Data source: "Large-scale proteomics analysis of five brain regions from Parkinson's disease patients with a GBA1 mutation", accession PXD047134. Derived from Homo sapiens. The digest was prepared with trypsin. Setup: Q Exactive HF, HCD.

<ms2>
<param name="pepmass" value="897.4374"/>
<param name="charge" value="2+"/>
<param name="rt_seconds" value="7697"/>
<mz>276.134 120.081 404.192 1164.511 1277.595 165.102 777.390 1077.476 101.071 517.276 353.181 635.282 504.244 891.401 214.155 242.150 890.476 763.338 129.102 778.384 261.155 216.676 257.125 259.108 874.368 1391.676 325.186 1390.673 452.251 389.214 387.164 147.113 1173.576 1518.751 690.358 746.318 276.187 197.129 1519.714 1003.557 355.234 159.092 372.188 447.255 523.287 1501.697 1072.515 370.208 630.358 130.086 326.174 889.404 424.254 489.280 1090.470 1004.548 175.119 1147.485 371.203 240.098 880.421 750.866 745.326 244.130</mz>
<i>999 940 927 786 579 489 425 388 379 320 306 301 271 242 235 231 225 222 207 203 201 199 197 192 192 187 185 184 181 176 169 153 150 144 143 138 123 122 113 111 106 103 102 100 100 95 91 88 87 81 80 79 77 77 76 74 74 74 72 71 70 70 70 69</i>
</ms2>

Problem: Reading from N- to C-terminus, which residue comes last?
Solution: That is lysine (K).

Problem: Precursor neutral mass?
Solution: 1792.860 Da, obtained as 2 × (m/z − 1.00728).

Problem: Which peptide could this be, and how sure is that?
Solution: FQQILSWQQMDQNK
Est. probability: 0.99

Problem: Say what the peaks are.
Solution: 147.11 -> y1, 261.16 -> y2, 389.21 -> y3, 504.24 -> y4, 635.28 -> y5, 763.34 -> y6, 891.40 -> y7, 1077.48 -> y8, 1164.51 -> y9, 1277.60 -> y10, 1390.67 -> y11, 276.13 -> b2, 404.19 -> b3, 517.28 -> b4, 630.36 -> b5, 129.10 -> y1-H2O, 130.09 -> y1-NH3, 244.13 -> y2-NH3, 371.20 -> y3-H2O, 372.19 -> y3-NH3, 745.33 -> y6-H2O, 746.32 -> y6-NH3, 874.37 -> y7-NH3, 1147.49 -> y9-NH3, 1501.70 -> y12-NH3, 750.87 -> y12-H2O²⁺, 259.11 -> b2-NH3, 387.16 -> b3-NH3, 489.28 -> a4, 214.16 -> int QI-CO, 242.15 -> int QI, 257.13 -> int QQ, 355.23 -> int QIL, 370.21 -> int QQI, 101.07 -> imm(Q), 120.08 -> imm(F), 159.09 -> imm(W), 1391.68 -> y11 M+1

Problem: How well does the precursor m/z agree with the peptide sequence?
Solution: m/z calculated: 897.4356. Resulting error: +2.0 ppm.

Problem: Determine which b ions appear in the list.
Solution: b2, b3, b4 and b5.

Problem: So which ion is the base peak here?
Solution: mz=276.134; ion=b2; description=the first 2 residues (FQ), charge 1+

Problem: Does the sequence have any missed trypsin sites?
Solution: There are none.